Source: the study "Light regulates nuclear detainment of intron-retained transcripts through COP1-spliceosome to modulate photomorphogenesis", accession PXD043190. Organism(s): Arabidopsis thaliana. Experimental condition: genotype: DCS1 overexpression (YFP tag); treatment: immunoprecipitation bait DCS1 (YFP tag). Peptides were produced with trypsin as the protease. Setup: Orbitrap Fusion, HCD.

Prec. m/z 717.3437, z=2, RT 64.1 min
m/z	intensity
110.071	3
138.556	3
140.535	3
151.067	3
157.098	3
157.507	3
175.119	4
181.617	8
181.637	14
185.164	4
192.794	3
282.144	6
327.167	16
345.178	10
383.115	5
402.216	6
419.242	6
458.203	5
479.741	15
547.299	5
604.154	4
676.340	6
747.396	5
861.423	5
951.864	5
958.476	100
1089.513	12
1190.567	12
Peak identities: 175.119 [y1]; 419.242 [y3]; 547.299 [y4]; 676.340 [y5]; 861.423 [y7]; 958.476 [y8]; 479.741 [y8^2+]; 1089.513 [y9]; 1190.567 [y10]; 345.178 [b4]; 402.216 [y3-NH3]; 327.167 [b4-H2O]; 458.203 [b5-H2O]; 157.098 [internal GV]
Call: SGVTMPNAEQPFR (prob. 0.99)
Molecular formula: C61H96N18O20S
Calculated monoisotopic mass: 1432.6769 Da
Error: -2.8 ppm
Explained intensity: 75%
Backbone bonds with an ion: 8 of 12
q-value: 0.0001
Observed mass: 1432.673 Da
Order not shown by the fragments: S1-V3, N7-A8, P11-F12